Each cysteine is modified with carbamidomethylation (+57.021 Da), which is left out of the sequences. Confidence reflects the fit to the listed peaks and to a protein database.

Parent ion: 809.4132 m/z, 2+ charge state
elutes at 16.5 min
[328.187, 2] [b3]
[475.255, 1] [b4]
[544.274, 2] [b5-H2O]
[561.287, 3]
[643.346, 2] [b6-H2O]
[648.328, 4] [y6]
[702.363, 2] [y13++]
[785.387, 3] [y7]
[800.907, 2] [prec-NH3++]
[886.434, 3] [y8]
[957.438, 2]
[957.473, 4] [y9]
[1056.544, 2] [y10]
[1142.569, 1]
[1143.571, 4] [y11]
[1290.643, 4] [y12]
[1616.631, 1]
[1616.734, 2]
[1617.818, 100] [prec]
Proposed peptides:
  DVIFSVATHSAVESR (very high)
Formula: C70H112N20O24; Monoisotopic mass: 1616.8158 Da; Precursor error: -2.5 ppm; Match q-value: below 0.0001; Organism: Akkermansia muciniphila; Measured neutral mass: 1616.812 Da

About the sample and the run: Derived from Akkermansia muciniphila ATCC BAA-835. Recorded for this sample: strain: ATCC BAA-835; treatment: monoculture; medium: BHI base medium; material: cell pellet; time: 24 h. Enzyme: trypsin. MS used: timsTOF Pro.